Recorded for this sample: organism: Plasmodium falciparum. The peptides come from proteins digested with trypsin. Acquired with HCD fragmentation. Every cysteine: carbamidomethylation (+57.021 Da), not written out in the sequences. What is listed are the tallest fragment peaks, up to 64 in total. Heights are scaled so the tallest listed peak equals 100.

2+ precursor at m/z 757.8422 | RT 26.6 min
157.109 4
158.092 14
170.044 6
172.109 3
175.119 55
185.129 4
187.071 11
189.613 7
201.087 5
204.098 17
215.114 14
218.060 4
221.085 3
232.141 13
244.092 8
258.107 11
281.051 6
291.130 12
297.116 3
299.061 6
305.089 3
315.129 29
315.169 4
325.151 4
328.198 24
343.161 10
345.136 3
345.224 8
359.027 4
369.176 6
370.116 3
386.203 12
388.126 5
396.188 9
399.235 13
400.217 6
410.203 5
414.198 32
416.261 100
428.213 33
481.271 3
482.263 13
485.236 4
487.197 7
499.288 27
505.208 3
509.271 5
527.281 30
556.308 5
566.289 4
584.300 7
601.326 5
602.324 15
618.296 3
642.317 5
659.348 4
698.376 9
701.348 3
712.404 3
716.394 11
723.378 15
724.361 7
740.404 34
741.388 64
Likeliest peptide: CGSTVITDQYVSGQ (70%)
Precursor neutral mass: 1513.670 Da
Peak identities:
187.071 y2-NH3
204.098 y2
218.060 b2
291.130 y3
305.089 b3
388.126 b4-H2O
487.197 b5-H2O
505.208 b5
618.296 b6